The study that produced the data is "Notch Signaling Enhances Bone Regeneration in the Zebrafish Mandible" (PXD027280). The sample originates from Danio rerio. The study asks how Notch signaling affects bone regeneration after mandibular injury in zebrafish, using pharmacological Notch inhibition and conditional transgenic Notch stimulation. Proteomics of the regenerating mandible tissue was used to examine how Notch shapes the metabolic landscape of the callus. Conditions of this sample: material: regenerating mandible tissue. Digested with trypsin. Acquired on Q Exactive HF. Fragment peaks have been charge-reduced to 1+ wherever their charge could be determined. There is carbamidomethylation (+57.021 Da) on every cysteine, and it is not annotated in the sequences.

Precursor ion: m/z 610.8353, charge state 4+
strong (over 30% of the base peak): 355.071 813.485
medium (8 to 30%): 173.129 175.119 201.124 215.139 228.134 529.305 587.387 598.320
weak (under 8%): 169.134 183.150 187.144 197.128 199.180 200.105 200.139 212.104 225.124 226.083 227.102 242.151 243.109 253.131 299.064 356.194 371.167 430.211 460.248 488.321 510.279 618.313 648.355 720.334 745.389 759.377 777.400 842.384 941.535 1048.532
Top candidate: LQNLEFAQSLLNQQPEVTIVR (90%)
Monoisotopic mass: 2439.3122 Da; Mass error: -0.0 ppm; Explained intensity: 67%; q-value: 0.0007; Source protein: Periplakin isoform X1 (ppl, A0AC58IPA3); Taxon: Danio rerio; Residues the ladder does not order: L1-Q2, L4-E5, A7-Q13, P15-E16, T18-V20
Labelled peaks:
* 175.119 = y1 +R
* 488.321 = y4 +TIV
* 587.387 = y5 +V
* 813.485 = y7 +PE
* 941.535 = y8 +Q
* 242.151 = b2 +LQ
* 356.194 = b3 +N
* 598.320 = b5 +LE
* 745.389 = b6 +F
* 225.124 = b2-NH3
* 173.129 = internal SL-CO
* 187.144 = internal TI-CO
* 197.128 = internal TI-H2O
* 200.105 = internal AQ
* 200.139 = internal NL-CO
* 201.124 = internal SL
* 215.139 = internal TI
* 227.102 = internal PE
* 228.134 = internal NL
* 243.109 = internal QN
* 371.167 = internal NQQ